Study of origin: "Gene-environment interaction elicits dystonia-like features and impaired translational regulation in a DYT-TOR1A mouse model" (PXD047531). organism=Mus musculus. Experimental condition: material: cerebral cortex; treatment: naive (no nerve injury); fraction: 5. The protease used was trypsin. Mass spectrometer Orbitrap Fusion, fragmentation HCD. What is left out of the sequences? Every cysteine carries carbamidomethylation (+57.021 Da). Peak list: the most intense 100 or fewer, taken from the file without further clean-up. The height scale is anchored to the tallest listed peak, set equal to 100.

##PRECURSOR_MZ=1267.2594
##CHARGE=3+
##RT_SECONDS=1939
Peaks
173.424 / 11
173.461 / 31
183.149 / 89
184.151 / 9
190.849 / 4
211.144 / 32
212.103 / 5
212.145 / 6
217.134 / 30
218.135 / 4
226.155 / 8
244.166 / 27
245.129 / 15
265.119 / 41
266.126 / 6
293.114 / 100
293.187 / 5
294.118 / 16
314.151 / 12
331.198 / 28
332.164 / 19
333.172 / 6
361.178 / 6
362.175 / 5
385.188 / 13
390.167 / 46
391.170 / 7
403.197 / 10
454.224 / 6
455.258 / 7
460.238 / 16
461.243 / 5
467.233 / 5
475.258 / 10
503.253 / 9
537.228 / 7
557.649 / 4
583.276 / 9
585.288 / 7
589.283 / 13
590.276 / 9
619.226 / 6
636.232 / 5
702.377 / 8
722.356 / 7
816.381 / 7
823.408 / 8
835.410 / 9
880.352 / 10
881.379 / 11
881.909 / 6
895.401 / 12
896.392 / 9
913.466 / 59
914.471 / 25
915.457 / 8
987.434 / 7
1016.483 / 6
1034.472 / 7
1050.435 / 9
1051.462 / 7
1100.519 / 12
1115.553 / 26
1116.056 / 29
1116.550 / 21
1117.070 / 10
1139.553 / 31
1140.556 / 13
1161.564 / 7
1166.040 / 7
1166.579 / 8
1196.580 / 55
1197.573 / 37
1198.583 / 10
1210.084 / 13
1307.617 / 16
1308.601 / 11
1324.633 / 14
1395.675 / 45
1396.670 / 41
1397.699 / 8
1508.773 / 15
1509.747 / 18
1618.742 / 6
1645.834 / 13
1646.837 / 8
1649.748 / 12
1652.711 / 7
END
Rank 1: YEPIPFSASM[+15.9949]NESTPTGITDHIAQGPEPNLEESPK (confidence 99%)
PTMs: oxidation on M10 | Matched intensity: 71% | Cleavages seen: 17 of 34 | Protein: OCIA domain-containing protein 1 (Ociad1, Q9CRD0) | Position in protein: 161-195 | Residues whose order the peaks leave open: Y1-E2, P5-T14, P15-T16, G17-D20, P26-E27, P28-N29, P34-K35
Assignments:
y2 +PK	244.17
y3 +S	331.20
y4 +E	460.24
y5 +E	589.28
y6 +L	702.38
y8 +PN	913.47
y10 +PE	1139.55
y11 +G	1196.58
y12 +Q	1324.63
y13 +A	1395.68
y14 +I	1508.77
y15 +H	1645.83
y15^2	823.41
y19^2	1016.48
y21^2 +PT	1115.55
b2 +YE	293.11
b3 +P	390.17
b4 +I	503.25
y2-18	226.16
y11-17^2	590.28
y12-17	1307.62
b7-18	816.38
b15-18	1649.75
a2	265.12
a3	362.18
a4	475.26
internal PI-28	183.15
internal PI	211.14
internal PN	212.10
internal PF-28	217.13
internal PF	245.13
internal PFSA	403.20
internal PNLEE	583.28
internal PTGITD	585.29
internal PI-28 M+1	184.15
internal PI M+1	212.15
internal PF-28 M+1	218.14
b2 M+1	294.12
b3 M+1	391.17
y4 M+1	461.24
y8 M+1	914.47
y21^2 M+1	1116.06
y21^2 M+2	1116.55
y10 M+1	1140.56
y13 M+1	1396.67
y15 M+1	1646.84